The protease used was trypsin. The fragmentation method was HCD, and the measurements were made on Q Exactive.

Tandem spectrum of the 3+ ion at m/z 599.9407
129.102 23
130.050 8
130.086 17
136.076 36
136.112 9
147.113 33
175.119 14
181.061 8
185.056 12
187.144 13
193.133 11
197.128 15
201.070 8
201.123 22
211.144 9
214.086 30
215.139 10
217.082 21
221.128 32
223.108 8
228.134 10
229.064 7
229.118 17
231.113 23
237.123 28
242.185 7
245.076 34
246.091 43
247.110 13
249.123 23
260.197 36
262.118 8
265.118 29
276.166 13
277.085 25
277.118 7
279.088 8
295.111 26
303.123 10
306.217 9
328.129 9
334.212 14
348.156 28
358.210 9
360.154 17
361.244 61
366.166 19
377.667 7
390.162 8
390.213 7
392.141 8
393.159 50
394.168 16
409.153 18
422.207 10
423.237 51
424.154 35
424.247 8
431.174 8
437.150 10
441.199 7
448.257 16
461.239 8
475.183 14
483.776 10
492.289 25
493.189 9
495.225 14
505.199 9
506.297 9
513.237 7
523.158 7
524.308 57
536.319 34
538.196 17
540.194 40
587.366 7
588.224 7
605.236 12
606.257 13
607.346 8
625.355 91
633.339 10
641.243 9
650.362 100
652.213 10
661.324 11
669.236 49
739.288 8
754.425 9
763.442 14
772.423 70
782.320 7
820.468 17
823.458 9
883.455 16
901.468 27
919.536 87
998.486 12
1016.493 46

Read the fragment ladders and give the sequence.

The precursor, m/z 599.9407 with charge state 3+, has neutral mass 1796.800 Da.

In the y series, reading runs from the C-terminus and begins at water plus a proton (19.018):
y1 147.113: +128.095 = K
y2 260.197: +113.084 = L/I
y3 361.244: +101.047 = T
y4 524.308: +163.064 = Y
y5 625.355: +101.047 = T
y6 772.423: +147.068 = F
y7 901.468: +129.045 = E
y8 1016.493: +115.025 = D
MH+ minus the last y ion: 781.31 = an unread stretch

The b ions, taken from the N-terminus, build up from a proton (1.007):
b2 246.091: +245.084 = possibly M + N (order not shown)
b3 393.159: +147.068 = F
b4 540.194: +147.035 = M(+15.99)
b5 669.236: +129.042 = E
b6 782.320: +113.084 = L/I

The steps fix <gap 245.084>FM(+15.99)ELDEFTYTLK, where a mass stands for residues that they leave open. L is written for L/I.

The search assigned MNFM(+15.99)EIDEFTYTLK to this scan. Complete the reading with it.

245.084 = MN (calculated 245.083)
Peptide mass: 1796.800 Da (calculated).

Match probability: 99%
Labelled peaks: {"y1-18": 129.10, "y1-17": 130.09, "imm. Y": 136.08, "y1": 147.11, "b2-17": 229.06, "y2-18": 242.19, "b2": 246.09, "y2": 260.20, "internal-TYT-18": 348.16, "y3": 361.24, "internal-TYT": 366.17, "b3": 393.16, "internal-NFM(+15.99)": 409.15, "internal-FM(+15.99)E": 424.15, "internal-DEFT": 493.19, "internal-M(+15.99)EID": 505.20, "y4-18": 506.30, "internal-FTYT": 513.24, "y4": 524.31, "internal-NFM(+15.99)E": 538.20, "b4": 540.19, "b5-64": 605.24, "y5-18": 607.35, "y5": 625.36, "a5": 641.24, "b5-17": 652.21, "b5": 669.24, "y6": 772.42, "b6": 782.32, "y7-18": 883.46, "y7": 901.47, "y8-18": 998.49, "y8": 1016.49}